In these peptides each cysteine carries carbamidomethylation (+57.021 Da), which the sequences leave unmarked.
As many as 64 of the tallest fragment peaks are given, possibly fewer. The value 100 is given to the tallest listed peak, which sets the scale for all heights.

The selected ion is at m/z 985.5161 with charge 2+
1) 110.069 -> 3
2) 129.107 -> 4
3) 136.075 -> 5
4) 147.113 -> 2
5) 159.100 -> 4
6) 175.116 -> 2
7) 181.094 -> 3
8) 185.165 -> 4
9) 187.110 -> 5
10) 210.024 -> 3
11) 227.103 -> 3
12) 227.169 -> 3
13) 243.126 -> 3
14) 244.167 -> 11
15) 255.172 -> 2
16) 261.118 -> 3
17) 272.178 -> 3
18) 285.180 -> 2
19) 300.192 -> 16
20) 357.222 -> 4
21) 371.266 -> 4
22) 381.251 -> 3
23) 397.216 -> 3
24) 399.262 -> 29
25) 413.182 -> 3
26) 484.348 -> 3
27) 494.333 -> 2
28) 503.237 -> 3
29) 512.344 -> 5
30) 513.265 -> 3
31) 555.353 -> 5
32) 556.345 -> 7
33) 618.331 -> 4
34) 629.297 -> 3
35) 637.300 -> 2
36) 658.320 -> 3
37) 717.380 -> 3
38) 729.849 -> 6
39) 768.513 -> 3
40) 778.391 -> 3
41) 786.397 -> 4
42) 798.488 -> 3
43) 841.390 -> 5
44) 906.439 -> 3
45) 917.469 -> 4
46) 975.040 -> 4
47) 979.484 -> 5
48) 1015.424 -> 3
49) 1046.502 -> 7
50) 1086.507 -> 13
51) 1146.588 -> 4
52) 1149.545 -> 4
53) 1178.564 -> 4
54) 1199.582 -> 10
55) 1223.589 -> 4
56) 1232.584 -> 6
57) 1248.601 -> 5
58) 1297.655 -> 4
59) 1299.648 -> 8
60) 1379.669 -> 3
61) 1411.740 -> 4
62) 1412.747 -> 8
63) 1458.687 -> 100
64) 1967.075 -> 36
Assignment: SVLVIPEWEAEVSQEVR 50% or SVLVLPEWEAEVSQEVR 50%
Mass alone cannot separate the I and L versions.
Fragment assignments, assuming the first:
1458.69 y12
399.26 b4
300.19 b3
1046.50 y9
729.85 y12++
1232.58 y10
512.34 b5
187.11 b2
786.40 y13++
371.27 a4
618.33 y5
917.47 y8
717.38 y6
484.35 a5
381.25 b4-H2O
413.18 internal PEW
227.10 internal PE
175.12 y1
494.33 b5-H2O

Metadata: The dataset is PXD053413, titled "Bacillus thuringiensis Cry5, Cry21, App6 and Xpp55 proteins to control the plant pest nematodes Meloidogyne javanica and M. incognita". Source organism: Bacillus thuringiensis. Cleavage enzyme: trypsin. The experiment used TripleTOF 6600 as its mass spectrometer.